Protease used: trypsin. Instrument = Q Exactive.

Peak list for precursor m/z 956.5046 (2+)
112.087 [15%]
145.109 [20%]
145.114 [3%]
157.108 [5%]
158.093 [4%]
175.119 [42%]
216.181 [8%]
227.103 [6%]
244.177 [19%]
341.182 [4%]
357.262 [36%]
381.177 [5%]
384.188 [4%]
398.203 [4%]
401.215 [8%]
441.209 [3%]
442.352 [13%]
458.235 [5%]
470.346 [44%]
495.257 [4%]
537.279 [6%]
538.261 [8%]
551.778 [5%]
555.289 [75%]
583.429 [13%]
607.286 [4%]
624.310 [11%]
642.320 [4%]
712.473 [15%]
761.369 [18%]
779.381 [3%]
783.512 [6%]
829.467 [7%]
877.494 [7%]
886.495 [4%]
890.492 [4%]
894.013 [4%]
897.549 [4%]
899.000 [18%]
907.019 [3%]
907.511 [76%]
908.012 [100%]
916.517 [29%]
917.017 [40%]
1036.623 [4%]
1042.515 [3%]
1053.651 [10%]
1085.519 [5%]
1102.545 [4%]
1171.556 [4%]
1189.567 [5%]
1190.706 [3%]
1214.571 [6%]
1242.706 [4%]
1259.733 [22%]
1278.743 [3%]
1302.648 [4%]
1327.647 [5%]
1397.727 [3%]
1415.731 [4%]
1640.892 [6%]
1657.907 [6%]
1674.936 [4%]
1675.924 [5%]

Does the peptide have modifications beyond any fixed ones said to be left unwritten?
Yes. To report: an iTRAQ 4-plex tag on the N-terminus and phosphorylation on S10.

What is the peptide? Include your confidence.
[iTRAQ4plex]-VLLLEANRHS[Phospho]PGPER
Reliability: 0.99

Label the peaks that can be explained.
112.087 (immonium R-17) | 145.109 (whole tag) | 157.108 (y1-18) | 158.093 (y1-17) | 175.119 (y1) | 216.181 (a1) | 227.103 (PE internal) | 244.177 (b1) | 357.262 (b2) | 381.177 (PGPE internal) | 384.188 (y3-17) | 401.215 (y3) | 441.209 (y4-17) | 442.352 (a3) | 458.235 (y4) | 470.346 (b3) | 537.279 (y5-18) | 538.261 (y5-17) | 551.778 (y10-98(2+)) | 555.289 (y5) | 583.429 (b4) | 624.310 (y6-98) | 712.473 (b5) | 761.369 (y7-98) | 783.512 (b6) | 897.549 (b7) | 907.511 (prec-98(2+)) | 908.012 (prec-98(2+) iso1) | 1036.623 (b8-17) | 1053.651 (b8) | 1102.545 (y10-98) | 1190.706 (b9) | 1259.733 (b10-98)